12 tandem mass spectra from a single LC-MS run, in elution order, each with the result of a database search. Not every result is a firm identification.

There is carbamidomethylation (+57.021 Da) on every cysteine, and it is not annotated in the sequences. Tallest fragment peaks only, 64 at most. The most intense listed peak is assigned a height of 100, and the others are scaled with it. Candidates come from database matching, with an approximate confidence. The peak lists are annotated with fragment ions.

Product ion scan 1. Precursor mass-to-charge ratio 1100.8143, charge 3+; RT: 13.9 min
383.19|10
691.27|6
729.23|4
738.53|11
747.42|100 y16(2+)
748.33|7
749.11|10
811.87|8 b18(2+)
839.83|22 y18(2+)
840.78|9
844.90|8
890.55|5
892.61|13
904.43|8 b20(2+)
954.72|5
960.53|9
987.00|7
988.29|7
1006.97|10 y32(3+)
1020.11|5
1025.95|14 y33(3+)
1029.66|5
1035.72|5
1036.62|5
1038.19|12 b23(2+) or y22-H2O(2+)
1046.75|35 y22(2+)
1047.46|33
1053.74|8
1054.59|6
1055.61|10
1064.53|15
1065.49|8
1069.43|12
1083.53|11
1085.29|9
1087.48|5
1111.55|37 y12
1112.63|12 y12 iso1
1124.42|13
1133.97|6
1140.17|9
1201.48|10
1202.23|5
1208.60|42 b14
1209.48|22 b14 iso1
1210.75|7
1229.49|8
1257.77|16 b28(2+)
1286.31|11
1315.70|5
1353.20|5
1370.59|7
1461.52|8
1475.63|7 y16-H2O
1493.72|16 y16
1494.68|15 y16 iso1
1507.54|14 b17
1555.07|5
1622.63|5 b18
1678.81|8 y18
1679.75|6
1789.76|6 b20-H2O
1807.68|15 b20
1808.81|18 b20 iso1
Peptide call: GPAGP(ox)P(ox)GGP(ox)GDKGDP(ox)GEDGQP(ox)GPDGPP(ox)GPAGTTGQR
Reliability: doubtful

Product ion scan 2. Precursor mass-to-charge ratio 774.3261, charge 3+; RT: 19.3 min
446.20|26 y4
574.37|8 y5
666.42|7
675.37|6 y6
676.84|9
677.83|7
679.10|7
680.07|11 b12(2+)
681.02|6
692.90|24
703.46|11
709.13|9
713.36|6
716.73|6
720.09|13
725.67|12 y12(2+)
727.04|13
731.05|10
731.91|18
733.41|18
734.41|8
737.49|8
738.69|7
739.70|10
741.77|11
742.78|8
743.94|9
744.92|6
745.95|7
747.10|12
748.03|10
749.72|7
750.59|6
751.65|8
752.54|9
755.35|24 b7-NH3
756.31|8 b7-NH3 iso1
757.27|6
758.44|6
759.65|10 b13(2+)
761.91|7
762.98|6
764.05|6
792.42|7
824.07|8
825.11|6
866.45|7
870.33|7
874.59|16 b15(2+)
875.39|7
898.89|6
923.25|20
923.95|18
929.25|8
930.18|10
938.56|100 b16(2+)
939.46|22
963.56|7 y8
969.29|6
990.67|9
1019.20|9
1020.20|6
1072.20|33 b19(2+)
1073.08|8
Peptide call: RPDGEGCVDENECQTKPGIC
Reliability: leaning

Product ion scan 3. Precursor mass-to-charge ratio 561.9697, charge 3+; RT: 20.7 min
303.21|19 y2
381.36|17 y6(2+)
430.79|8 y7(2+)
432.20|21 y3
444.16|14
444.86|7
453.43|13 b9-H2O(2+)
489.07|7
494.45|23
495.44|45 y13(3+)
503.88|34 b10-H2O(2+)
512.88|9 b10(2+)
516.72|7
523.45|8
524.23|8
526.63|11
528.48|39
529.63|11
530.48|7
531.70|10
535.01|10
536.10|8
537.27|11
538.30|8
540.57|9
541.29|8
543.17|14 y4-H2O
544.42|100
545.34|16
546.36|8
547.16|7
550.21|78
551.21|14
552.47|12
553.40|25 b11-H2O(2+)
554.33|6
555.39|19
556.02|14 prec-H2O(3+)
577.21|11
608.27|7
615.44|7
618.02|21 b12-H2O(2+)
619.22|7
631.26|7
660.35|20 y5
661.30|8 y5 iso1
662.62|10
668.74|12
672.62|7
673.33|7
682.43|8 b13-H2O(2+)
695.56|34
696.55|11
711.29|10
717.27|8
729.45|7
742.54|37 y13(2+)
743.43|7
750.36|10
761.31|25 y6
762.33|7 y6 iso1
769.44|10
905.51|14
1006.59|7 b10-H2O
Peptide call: EAPSKPITVTVEEQR
Reliability: confident
Molecular formula: C72H122N20O26 | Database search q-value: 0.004 | Source protein: Basement membrane-specific heparan sulfate proteoglycan core protein (HSPG2, P98160) | Location: 1765-1779 | Protein's organism: Homo sapiens

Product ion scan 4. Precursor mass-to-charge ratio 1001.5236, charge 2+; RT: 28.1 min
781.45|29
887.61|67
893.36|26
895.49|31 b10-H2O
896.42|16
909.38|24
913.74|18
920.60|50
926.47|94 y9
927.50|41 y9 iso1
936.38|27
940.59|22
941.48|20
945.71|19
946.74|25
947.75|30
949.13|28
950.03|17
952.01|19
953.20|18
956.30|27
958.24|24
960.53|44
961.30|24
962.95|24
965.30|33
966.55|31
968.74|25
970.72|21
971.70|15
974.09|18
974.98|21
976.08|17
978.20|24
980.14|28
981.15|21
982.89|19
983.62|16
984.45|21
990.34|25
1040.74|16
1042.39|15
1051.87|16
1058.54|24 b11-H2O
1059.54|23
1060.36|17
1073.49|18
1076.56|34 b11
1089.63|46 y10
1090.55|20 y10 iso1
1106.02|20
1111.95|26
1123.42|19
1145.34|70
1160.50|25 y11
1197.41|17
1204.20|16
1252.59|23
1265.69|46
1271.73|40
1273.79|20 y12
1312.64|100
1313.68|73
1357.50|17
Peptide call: VTGTQGANLAYPAGSTQPIR
Reliability: leaning

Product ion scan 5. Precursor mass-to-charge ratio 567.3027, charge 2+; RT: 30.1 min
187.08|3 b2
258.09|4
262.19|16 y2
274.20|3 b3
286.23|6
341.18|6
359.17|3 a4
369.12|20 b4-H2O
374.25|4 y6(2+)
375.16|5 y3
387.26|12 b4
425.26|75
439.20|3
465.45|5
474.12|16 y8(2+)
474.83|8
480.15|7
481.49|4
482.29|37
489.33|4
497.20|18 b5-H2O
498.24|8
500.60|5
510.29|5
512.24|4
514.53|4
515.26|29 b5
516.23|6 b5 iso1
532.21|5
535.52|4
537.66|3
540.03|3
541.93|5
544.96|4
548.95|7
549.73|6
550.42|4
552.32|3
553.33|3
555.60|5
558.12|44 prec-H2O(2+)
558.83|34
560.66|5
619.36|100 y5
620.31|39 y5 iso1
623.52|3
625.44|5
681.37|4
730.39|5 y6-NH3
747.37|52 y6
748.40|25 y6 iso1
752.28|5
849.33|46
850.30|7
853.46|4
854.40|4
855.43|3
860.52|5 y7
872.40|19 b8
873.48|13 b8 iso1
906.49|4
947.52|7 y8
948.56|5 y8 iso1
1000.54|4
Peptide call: GQ(deam)SIQPFISR
Reliability: confident
Molecular formula: C50H80N14O16 | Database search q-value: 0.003 | Source protein: Collagen alpha-5(IV) chain (COL4A5, P29400) | Location: 1554-1563 | Protein's organism: Homo sapiens

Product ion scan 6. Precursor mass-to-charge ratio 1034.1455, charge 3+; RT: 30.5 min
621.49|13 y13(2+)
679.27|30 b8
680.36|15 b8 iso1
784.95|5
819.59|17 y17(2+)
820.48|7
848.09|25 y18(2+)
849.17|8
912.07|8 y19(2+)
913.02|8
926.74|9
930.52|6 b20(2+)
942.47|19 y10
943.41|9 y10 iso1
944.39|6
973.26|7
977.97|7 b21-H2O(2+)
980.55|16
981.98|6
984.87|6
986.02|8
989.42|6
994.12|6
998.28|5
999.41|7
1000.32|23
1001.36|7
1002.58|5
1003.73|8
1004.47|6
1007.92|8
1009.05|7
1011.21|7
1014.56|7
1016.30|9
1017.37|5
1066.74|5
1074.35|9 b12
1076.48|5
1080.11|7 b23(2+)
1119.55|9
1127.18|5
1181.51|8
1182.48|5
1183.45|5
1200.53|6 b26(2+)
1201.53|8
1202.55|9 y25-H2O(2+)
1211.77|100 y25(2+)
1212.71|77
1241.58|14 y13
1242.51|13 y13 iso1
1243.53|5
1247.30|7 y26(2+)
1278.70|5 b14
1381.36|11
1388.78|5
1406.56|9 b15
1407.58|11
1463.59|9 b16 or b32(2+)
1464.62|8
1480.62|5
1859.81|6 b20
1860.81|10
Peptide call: GLP(ox)GPP(ox)GAP(ox)GPQGFQGPP(ox)GEP(ox)GEP(ox)GASGPMGPR
Reliability: doubtful

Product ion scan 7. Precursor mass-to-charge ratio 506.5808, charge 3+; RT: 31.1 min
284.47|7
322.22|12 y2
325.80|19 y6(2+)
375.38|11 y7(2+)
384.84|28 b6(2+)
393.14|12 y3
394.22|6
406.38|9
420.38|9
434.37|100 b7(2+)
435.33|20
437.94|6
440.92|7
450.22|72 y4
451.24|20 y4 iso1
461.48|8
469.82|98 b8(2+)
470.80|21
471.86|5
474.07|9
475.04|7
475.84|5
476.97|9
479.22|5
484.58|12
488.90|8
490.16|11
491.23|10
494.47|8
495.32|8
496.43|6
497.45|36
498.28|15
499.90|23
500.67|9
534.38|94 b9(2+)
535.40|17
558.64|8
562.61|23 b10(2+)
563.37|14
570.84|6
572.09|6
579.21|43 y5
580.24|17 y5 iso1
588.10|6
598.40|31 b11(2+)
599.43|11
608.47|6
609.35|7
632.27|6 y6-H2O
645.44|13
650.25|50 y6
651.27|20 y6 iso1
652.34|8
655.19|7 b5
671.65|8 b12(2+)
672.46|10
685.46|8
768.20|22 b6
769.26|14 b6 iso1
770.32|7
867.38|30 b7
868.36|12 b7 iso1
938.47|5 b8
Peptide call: HCEVELVAEGAFR selected as M+1
Reliability: confident
Molecular formula: C65H101N19O21S | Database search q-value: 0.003 | Source protein: Chondroadherin-like protein (CHADL, Q6NUI6) | Location: 95-107 | Protein's organism: Homo sapiens

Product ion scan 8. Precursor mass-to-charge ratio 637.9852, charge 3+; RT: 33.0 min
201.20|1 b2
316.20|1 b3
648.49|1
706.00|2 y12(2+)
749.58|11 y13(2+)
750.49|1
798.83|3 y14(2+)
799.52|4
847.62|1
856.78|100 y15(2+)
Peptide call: TVDVSDMFSKPQSETLK
Reliability: fairly confident
Molecular formula: C82H134N20O30S | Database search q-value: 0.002 | Source protein: Collagen alpha-5(IV) chain (COL4A5, P29400) | Location: 1651-1667 | Protein's organism: Homo sapiens

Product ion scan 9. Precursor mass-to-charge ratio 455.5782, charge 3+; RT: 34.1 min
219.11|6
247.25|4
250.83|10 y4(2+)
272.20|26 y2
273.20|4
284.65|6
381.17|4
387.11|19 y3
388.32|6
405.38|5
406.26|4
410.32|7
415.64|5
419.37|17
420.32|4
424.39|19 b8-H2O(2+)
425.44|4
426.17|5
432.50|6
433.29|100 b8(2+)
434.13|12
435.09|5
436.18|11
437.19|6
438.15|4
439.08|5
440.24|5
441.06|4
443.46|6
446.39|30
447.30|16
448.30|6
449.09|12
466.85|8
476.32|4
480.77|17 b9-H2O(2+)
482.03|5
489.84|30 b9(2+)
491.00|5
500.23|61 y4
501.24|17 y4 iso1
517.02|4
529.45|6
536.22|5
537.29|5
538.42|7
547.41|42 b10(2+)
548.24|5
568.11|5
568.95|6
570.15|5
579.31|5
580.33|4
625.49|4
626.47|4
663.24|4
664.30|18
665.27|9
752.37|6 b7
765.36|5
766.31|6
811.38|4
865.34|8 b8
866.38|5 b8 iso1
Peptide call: LHTLGDN(deam)LLDPR
Reliability: fairly confident
Molecular formula: C59H97N17O20 | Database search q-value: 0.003 | Source protein: Laminin subunit beta-2 (LAMB2, P55268) | Location: 252-263 | Protein's organism: Homo sapiens

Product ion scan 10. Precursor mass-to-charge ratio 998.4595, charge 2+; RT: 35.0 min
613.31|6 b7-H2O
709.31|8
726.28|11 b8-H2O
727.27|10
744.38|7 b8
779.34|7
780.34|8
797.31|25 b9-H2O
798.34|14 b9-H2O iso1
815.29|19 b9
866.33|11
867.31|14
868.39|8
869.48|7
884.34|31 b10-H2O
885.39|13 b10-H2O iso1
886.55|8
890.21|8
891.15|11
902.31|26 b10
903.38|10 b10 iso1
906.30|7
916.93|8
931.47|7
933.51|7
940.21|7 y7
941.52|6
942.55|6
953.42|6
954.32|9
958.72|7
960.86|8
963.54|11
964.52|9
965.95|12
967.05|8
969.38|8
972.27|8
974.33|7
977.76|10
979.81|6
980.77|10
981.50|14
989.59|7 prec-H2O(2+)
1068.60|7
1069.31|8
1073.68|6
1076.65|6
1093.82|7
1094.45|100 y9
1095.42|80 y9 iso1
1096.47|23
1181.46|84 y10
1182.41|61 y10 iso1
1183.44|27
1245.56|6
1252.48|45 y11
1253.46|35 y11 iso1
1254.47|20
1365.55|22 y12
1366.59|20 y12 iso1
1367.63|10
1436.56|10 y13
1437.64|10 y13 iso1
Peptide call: SEGTGQALASPGSCLEEFR
Reliability: fairly confident
Molecular formula: C82H130N24O32S | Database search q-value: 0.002 | Source protein: Collagen alpha-3(IV) chain (COL4A3, Q01955) | Location: 1591-1609 | Protein's organism: Homo sapiens

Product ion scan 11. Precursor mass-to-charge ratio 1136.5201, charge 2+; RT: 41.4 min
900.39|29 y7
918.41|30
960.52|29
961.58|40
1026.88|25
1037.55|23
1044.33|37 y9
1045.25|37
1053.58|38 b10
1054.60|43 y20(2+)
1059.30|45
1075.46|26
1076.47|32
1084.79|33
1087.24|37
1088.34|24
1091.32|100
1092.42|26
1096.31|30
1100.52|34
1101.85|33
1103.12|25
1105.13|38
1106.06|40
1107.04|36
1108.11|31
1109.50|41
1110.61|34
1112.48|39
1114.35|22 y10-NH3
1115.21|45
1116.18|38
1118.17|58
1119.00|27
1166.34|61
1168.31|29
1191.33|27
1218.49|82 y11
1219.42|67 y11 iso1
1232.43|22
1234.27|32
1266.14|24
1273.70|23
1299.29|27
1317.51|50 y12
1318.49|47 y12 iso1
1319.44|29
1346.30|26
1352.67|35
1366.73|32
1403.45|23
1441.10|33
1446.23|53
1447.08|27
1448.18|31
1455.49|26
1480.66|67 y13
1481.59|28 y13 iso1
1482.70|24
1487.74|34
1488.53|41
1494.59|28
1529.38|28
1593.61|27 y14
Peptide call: YGPASTTLYVSSGSSMDWAYK selected as M+1
Reliability: fairly confident
Molecular formula: C102H147N23O34S | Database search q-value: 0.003 | Source protein: Carboxypeptidase A6 (CPA6, Q8N4T0) | Location: 368-388 | Protein's organism: Homo sapiens

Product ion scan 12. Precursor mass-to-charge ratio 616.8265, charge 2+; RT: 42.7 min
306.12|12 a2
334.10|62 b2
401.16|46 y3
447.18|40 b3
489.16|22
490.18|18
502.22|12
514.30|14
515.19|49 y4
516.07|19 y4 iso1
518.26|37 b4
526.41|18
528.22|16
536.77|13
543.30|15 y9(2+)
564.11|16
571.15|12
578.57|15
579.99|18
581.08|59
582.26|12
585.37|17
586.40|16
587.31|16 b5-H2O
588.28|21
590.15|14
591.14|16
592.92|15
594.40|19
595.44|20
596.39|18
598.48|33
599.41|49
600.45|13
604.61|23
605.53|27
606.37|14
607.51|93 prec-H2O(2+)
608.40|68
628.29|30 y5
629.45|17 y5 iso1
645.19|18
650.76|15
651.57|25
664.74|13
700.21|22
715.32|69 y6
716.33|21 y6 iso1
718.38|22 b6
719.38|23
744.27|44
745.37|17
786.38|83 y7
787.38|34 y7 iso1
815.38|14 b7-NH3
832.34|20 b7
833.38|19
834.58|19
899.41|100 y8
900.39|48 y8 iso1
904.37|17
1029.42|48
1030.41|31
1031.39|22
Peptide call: FWLASLNPER
Reliability: confident
Molecular formula: C58H85N15O15 | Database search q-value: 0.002 | Source protein: Collagen alpha-3(IV) chain (COL4A3, Q01955) | Location: 1631-1640 | Protein's organism: Homo sapiens

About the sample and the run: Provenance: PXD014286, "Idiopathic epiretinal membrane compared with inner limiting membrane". Origin (species): Homo sapiens. Sample details: material: epiretinal membrane; clinical group: idiopathic epiretinal membrane. Enzymatic digestion was performed using trypsin. Recorded with CID fragmentation (instrument: Orbitrap Fusion). Fragment tolerance: 0.5 m/z.